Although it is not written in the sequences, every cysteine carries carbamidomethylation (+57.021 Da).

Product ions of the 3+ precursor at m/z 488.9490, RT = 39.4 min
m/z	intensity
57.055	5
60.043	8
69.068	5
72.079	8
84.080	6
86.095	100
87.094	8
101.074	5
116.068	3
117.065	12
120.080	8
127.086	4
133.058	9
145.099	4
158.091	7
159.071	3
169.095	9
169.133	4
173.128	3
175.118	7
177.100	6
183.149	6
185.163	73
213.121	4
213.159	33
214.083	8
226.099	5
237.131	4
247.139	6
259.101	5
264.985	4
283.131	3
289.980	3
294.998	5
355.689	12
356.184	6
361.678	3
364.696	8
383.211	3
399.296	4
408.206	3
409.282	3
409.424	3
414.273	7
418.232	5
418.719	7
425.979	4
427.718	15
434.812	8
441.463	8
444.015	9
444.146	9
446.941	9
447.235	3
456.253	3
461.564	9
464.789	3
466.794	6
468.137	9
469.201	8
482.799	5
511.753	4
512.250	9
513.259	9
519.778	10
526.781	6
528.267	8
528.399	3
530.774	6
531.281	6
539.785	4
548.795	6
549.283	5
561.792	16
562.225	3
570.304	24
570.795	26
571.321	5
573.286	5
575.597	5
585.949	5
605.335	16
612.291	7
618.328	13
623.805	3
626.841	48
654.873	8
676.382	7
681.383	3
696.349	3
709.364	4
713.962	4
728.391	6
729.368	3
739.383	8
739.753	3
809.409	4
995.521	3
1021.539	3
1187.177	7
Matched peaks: 175.118 y1; 383.211 y3; 512.250 y4; 739.383 y6; 519.778 y9(2+); 570.304 y10(2+); 626.841 y11(2+); 418.232 y11(3+); 676.382 y12(2+); 213.159 b2; 158.091 y1-NH3; 361.678 y6-NH3(2+); 447.235 y7-NH3(2+); 561.792 y10-NH3(2+); 618.328 y11-NH3(2+); 409.282 b4-H2O; 185.163 a2; 72.079 V immonium; 86.095 L/I immonium
Sequence: IVITGAK[Carbamyl]QVEHAR
Assignment confidence: favoured, 75%

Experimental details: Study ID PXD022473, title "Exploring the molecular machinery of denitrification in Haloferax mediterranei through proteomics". The analysed material came from Haloferax mediterranei ATCC 33500. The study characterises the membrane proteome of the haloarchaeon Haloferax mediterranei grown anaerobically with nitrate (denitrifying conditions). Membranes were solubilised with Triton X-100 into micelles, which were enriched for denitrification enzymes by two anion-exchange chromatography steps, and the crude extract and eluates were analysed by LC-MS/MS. Experimental condition: strain: R-4 (ATCC 33500); material: membrane fraction (detergent micelles); genotype: wild type; treatment: anaerobic with 50 mM nitrate (denitrifying); time: 6 days anaerobic incubation; medium: 20% salt water with 0.5% yeast extract; extract: Triton X-100 solubilised membrane proteins; method: reversed-phase peptide LC, positive ESI QTOF, Auto MS/MS. Proteolysis was carried out with trypsin. Fragmentation by CID.